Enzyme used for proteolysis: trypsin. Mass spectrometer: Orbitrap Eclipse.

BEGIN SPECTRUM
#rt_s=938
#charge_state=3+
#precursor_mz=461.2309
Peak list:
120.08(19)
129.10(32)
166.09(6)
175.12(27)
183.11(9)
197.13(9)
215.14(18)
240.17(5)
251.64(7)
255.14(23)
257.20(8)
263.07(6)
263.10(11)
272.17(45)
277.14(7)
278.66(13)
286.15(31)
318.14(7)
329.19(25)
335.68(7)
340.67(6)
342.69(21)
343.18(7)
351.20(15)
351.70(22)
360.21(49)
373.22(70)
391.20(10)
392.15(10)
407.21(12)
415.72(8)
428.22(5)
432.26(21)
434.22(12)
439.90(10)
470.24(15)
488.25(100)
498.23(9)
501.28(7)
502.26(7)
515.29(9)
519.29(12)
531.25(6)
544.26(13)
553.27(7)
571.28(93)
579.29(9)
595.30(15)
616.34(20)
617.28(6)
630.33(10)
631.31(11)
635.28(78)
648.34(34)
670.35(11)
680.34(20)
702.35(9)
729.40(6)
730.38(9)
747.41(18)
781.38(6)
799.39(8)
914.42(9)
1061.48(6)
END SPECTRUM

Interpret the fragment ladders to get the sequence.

Since the precursor at m/z 461.2309 has charge 3+, its neutral mass is 1380.671 Da.

y ladder (C-terminus first), start = water + proton (19.018):
y1 175.12: +156.10 = R
y2 272.17: +97.05 = P
y3 373.22: +101.05 = T
y4 488.25: +115.03 = D
y5 635.28: +147.03 = M(+15.99)
MH+ exceeds the last y ion by 746.40, corresponding to unidentified residues

Start at 1.007 (a proton) and follow the b series from the N-terminus:
b2 257.20: +256.19 = a gap consistent with K + K
b4 519.29: +262.09 = a gap consistent with D + F, or M + M
b5 648.34: +129.05 = E
b6 747.41: +99.07 = V

Result: (256.19 Da)(262.09 Da)EVM(+15.99)DTPR, incomplete where a mass is shown.

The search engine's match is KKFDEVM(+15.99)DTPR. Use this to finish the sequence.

The gap of 256.19 is KK, calculated 256.190.
The gap of 262.09 is FD, calculated 262.095.
Calculated mass 1380.671 Da; observed 1380.671 Da.

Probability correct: 99%
Peak identities:
- 120.08: Imm-F
- 129.10: b(2)(2+)
- 175.12: y(1)
- 240.17: b(2)-NH3
- 251.64: b(4)-NH3(2+)
- 255.14: y(2)-NH3
- 257.20: b(2)
- 263.07: int M(+15.99)D
- 263.10: int FD
- 272.17: y(2)
- 286.15: y(5)-CH4SO(2+)
- 318.14: y(5)(2+)
- 373.22: y(3)
- 391.20: int KFD
- 392.15: int FDE
- 439.90: p-CH4SO(3+)
- 470.24: y(4)-H2O
- 488.25: y(4)
- 501.28: b(4)-H2O
- 502.26: b(4)-NH3
- 519.29: b(4)
- 571.28: y(5)-CH4SO
- 617.28: y(5)-H2O
- 630.33: b(5)-H2O
- 631.31: b(5)-NH3
- 635.28: y(5)
- 648.34: b(5)
- 670.35: y(6)-CH4SO
- 729.40: b(6)-H2O
- 730.38: b(6)-NH3
- 747.41: b(6)
- 799.39: y(7)-CH4SO
- 914.42: y(8)-CH4SO
- 1061.48: y(9)-CH4SO